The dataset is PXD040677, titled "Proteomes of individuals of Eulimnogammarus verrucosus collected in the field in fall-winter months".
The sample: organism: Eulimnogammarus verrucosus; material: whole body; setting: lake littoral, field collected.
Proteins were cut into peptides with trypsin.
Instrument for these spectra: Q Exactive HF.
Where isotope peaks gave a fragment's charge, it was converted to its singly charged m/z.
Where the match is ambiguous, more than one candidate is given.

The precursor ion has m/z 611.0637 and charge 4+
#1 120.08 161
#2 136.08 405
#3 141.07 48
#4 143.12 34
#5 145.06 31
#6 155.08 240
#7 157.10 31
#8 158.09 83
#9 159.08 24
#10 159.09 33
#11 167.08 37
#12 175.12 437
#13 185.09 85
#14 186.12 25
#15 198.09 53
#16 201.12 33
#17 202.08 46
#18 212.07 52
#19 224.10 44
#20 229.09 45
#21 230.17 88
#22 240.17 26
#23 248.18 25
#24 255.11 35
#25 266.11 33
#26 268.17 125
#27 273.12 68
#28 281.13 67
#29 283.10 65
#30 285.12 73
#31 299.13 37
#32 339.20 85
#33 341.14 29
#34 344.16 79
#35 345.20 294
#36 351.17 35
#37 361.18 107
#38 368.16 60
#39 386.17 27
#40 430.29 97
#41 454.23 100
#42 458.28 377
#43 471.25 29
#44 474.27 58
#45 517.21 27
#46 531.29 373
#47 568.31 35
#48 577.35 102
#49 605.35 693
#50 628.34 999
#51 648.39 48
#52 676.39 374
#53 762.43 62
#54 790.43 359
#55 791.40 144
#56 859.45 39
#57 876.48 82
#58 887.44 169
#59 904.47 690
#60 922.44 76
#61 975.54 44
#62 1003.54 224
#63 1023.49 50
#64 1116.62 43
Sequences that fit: {"[+229.1629]-DLFANNVLSGGTTMYPGIADR": "almost certain"}
Modifications: a TMT 6/10/11-plex tag on the N-terminus | Formula: C104[13C]4H170N27[15N]O34S | Calculated mass: 2440.2259 Da | Cleavages seen: 16 of 20 | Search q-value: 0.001
Ion assignments:
120.08,immonium F
136.08,immonium Y
141.07,internal-GT-H2O
145.06,internal-SG
155.08,internal-PG
158.09,y1-NH3+
159.08,internal-GT
175.12,y1+
201.12,internal-LS
202.08,internal-SGG
229.09,internal-NN
230.17,intact tag
268.17,internal-PGI
273.12,y2-NH3+
339.20,internal-PGIA
344.16,y3-NH3+
345.20,b1+
361.18,y3+
430.29,a2+
454.23,internal-PGIAD
458.28,b2+
474.27,y4+
531.29,y5+
577.35,a3+
605.35,b3+
628.34,y6+
648.39,a4+
676.39,b4+
762.43,a5+
790.43,b5+
791.40,y7+
876.48,a6+
887.44,b6-NH3+
904.47,b6+
922.44,y8+
975.54,a7+
1003.54,b7+
1023.49,y9+
1116.62,b8+